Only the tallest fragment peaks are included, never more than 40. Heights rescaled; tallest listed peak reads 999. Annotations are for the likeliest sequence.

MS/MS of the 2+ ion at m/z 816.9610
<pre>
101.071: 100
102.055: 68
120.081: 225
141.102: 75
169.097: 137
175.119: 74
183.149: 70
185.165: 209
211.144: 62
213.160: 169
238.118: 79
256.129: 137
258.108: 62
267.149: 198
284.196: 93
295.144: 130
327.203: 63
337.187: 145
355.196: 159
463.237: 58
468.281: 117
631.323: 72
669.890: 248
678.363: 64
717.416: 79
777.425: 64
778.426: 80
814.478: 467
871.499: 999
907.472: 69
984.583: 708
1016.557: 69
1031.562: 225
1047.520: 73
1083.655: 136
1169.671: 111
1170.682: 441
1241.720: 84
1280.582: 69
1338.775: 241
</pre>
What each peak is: 175.119 [y1 +R], 814.478 [y8], 871.499 [y9 +G], 984.583 [y10 +L], 1083.655 [y11 +V], 1170.682 [y12 +S], 1241.720 [y13 +A], 1338.775 [y14 +P], 669.890 [y14^2], 295.144 [b2 +FF], 463.237 [b4 +PA], 631.323 [b6-H2O], 267.149 [a2], 141.102 [internal PA-CO], 169.097 [internal PA], 185.165 [internal VL-CO], 213.160 [internal VL], 238.118 [internal PAS-H2O], 256.129 [internal PAS], 355.196 [internal PASV], 468.281 [internal PASVL], 120.081 [immonium F]
First choice: FFPASVLGPSGITAIR (99%)
Modified residues: none | Calculated monoisotopic mass: 1631.9035 Da | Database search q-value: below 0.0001 | Observed mass: 1631.907 Da | Order not fixed by the main ion series: P9-I15

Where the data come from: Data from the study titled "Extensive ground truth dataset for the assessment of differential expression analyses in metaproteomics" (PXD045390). The peptides result from digestion with trypsin. The measurements used Orbitrap Exploris 480 as the mass spectrometer and HCD for fragmentation.